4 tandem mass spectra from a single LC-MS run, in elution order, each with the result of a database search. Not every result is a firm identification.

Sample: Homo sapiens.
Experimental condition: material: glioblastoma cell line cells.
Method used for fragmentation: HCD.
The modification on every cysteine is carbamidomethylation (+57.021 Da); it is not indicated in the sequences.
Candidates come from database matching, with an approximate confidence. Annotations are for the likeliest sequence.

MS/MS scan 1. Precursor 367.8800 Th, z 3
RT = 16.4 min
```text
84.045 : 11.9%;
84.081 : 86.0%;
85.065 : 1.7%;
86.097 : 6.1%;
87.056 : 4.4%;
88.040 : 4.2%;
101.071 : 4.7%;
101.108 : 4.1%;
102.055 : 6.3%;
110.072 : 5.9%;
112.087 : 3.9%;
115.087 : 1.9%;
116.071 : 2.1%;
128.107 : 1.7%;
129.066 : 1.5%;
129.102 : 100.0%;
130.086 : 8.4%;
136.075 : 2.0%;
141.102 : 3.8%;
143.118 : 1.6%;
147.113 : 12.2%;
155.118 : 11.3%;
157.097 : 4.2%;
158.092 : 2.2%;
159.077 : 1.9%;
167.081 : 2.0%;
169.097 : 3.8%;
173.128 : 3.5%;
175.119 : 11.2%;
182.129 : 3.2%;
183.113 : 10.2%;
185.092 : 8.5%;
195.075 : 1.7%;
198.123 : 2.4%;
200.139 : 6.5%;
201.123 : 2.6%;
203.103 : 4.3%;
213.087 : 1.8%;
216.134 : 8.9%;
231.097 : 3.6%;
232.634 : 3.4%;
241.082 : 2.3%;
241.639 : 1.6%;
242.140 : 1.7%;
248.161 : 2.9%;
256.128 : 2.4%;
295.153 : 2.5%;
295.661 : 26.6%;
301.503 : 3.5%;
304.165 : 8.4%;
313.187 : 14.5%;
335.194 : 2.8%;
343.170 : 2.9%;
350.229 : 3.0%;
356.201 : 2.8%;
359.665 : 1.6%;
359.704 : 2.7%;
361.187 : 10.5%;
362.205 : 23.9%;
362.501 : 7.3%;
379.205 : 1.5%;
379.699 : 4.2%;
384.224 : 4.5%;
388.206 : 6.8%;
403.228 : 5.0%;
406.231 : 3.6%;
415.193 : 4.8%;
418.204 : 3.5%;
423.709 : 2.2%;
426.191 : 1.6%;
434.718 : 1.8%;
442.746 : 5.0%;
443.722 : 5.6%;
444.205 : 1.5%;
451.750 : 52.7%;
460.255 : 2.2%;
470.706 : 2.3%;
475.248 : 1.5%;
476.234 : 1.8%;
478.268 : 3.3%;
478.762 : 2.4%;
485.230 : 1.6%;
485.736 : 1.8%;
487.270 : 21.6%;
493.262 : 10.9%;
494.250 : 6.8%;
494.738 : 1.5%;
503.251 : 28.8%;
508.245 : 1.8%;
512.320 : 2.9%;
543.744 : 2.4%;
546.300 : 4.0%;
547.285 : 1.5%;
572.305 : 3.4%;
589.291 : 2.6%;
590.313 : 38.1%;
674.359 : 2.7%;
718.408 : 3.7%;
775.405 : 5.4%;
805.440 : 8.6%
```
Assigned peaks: 147.113 y1 +K; 248.161 y2 +T; 335.194 y3 +S; 406.231 y4 +A; 493.262 y5 +S; 590.313 y6 +P; 295.661 y6++; 718.408 y7 +K; 359.704 y7++; 805.440 y8 +S; 403.228 y8++; 451.750 y9++ +P; 301.503 y9+++; 487.270 y10++ +A; 200.139 b2 +KA; 384.224 b4 +PS; 512.320 b5 +K; 478.268 b10++; 129.102 y1-H2O; 130.086 y1-NH3; 116.071 y2-NH3++; 475.248 y5-H2O; 476.234 y5-NH3; 572.305 y6-H2O; 442.746 y9-H2O++; 182.129 b2-H2O; 183.113 b2-NH3; 101.108 a1; 362.205 parent-NH3+++; 256.128 internal APS; 313.187 internal PSK; 84.081 imm K-NH3
Proposed peptides:
- KAPSKPSASTK, 0.99
Residues the ladder does not order: none
Likely interfering peptide: VTETQKNER (3+, m/z 368.86): 175.119 y1; 201.123 b2; 418.204 y3; 546.300 y4; 674.359 y5; 775.405 y6

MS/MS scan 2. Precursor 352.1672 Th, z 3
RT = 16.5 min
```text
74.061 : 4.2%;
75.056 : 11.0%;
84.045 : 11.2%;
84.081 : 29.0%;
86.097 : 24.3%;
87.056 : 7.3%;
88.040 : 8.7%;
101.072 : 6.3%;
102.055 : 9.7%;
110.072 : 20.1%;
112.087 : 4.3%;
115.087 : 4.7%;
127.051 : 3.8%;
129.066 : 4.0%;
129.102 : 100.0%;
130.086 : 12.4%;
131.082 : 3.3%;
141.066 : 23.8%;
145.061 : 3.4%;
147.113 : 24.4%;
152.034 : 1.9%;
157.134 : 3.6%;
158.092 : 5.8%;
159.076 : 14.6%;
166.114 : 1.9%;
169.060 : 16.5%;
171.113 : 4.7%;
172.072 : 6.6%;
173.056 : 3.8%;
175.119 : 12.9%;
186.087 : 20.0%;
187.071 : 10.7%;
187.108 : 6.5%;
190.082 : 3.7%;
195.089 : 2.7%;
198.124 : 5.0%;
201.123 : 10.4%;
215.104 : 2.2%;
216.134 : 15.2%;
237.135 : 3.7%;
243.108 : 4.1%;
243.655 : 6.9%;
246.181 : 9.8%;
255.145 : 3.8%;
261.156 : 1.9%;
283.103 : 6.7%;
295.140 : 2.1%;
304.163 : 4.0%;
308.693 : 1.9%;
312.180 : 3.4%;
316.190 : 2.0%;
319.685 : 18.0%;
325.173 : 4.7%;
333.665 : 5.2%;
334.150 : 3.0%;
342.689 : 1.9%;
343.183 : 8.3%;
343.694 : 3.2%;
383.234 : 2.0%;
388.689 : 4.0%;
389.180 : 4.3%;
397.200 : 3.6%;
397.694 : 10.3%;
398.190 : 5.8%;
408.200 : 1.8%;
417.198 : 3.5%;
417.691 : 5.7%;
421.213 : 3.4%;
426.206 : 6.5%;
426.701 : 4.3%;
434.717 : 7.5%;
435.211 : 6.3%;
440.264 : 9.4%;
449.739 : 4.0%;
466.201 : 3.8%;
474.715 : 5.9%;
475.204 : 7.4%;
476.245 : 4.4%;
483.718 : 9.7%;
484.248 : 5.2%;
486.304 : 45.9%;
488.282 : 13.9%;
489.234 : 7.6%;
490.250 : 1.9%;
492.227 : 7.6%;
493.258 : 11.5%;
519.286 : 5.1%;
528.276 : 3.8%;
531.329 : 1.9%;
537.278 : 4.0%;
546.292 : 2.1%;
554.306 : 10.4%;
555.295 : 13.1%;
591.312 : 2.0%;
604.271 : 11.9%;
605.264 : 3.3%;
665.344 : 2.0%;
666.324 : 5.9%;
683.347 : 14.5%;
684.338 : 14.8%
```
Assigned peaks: 147.113 y1 +K; 74.061 y1++; 246.181 y2 +V; 383.234 y3 +H; 440.264 y4 +G; 555.295 y5 +N[Deamidated]; 684.338 y6 +E; 435.211 y8++ +GQ; 492.227 y9++ +N; 186.087 b2 +AN; 243.108 b3 +G; 129.102 y1-H2O; 130.086 y1-NH3; 666.324 y6-H2O; 333.665 y6-H2O++; 334.150 y6-NH3++; 397.694 y7-H2O++; 398.190 y7-NH3++; 426.206 y8-H2O++; 426.701 y8-NH3++; 483.718 y9-NH3++; 169.060 b2-NH3; 158.092 a2; 84.045 imm E-H2O; 84.081 imm K-NH3; 87.056 imm N; 101.072 imm Q; 102.055 imm E; 110.072 imm H
Proposed peptides:
- ANGQEN[Deamidated]GHVK, 0.60
- ANGQ[Deamidated]ENGHVK, 0.20
- AN[Deamidated]GQENGHVK, 0.10
Too few site-determining ions to place the modification firmly.

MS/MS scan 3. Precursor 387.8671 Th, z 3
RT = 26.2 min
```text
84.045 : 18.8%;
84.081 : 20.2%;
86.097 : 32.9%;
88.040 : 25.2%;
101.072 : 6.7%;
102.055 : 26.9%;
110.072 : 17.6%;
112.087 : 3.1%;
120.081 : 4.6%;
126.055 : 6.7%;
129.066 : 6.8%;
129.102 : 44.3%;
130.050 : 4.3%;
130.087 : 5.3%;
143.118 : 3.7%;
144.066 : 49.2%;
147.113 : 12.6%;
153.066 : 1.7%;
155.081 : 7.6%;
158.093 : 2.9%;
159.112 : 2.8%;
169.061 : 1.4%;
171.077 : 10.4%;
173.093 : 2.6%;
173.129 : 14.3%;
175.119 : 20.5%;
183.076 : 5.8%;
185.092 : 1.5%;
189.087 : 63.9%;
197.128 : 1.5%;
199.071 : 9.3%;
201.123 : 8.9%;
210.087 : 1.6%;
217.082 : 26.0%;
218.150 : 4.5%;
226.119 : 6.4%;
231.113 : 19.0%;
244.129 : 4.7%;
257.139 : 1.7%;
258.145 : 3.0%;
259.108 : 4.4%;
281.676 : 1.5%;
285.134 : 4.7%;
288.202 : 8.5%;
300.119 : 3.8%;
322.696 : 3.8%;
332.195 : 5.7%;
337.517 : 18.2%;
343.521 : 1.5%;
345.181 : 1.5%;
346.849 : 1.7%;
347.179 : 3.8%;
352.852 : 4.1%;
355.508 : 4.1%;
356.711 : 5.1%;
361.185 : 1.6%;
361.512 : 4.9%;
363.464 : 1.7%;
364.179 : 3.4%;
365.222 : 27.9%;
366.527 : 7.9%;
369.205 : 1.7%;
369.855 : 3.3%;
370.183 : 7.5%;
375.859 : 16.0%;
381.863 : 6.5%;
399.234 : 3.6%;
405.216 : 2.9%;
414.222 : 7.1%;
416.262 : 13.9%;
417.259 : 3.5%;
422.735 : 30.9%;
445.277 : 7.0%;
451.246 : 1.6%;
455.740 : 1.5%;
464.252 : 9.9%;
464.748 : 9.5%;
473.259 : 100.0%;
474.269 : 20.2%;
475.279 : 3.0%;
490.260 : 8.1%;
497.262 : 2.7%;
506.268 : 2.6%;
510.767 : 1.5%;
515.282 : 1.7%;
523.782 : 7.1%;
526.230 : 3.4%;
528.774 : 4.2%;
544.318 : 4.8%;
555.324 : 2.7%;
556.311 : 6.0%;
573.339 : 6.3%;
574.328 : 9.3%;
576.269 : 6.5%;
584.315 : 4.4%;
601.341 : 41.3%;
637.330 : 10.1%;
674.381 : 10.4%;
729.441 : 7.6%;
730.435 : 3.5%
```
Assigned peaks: 175.119 y1 +R; 288.202 y2 +L; 416.262 y3 +Q; 544.318 y4 +Q; 601.341 y5 +G; 729.441 y6 +K; 365.222 y6++; 422.735 y7++ +D; 473.259 y8++ +T; 523.782 y9++ +T; 217.082 b2 +DT; 158.093 y1-NH3; 399.234 y3-NH3; 584.315 y5-NH3; 356.711 y6-NH3++; 414.222 y7-NH3++; 464.252 y8-H2O++; 464.748 y8-NH3++; 199.071 b2-H2O; 300.119 b3-H2O; 88.040 a1; 189.087 a2; 381.863 parent-H2O+++; 244.129 internal DK; 84.045 imm Q-NH3; 84.081 imm K-NH3; 86.097 imm L/I; 101.072 imm Q; 112.087 imm R-NH3
Proposed peptides:
- DTTDKGQQLR, 0.99
Residues the ladder does not order: none

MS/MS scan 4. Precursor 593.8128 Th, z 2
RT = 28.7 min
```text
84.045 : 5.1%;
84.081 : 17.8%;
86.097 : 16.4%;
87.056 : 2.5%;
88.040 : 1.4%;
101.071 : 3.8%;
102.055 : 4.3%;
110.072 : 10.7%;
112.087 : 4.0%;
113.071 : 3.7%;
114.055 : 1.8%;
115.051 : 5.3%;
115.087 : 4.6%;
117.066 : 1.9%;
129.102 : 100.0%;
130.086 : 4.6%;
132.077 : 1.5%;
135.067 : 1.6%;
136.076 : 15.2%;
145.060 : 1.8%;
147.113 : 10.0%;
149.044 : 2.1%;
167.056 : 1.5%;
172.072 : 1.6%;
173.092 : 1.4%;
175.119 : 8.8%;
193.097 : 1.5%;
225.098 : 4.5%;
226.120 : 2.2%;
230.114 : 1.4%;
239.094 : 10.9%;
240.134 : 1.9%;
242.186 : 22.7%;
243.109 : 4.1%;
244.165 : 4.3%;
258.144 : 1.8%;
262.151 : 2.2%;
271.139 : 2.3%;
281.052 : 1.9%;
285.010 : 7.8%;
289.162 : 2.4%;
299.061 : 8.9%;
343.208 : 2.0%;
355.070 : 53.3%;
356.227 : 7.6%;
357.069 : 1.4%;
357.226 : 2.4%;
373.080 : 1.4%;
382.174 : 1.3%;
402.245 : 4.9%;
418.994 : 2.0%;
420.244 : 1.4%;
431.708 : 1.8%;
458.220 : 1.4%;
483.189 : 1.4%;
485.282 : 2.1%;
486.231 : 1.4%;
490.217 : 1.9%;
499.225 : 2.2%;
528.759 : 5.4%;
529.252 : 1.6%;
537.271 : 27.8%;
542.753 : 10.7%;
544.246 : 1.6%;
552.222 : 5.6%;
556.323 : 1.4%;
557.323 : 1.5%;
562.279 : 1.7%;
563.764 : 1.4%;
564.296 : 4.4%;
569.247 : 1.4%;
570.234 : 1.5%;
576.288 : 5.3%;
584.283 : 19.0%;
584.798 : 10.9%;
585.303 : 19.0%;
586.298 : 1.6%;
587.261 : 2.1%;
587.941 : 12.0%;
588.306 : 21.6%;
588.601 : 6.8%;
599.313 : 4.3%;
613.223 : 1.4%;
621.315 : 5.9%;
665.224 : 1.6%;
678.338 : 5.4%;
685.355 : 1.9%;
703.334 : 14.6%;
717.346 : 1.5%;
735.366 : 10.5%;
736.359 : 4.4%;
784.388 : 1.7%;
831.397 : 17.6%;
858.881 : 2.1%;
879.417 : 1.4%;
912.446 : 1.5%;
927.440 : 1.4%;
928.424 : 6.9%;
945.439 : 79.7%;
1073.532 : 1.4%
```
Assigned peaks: 175.119 y1 +R; 289.162 y2 +N; 402.245 y3 +I; 588.306 y5 +GE; 703.334 y6 +D; 831.397 y7 +Q; 945.439 y8 +N; 1073.532 y9 +K; 537.271 y9++; 242.186 b2 +LK; 356.227 b3 +N; 599.313 b5 +QD; 528.759 y9-NH3++; 585.303 parent-NH3++; 486.231 internal KNQD; 84.045 imm E-H2O; 84.081 imm K-NH3; 86.097 imm L/I; 87.056 imm N; 88.040 imm D; 101.071 imm Q; 102.055 imm E; 112.087 imm R-NH3
Proposed peptides:
- LKNQDGEINR, 0.99
Residues the ladder does not order: G6-E7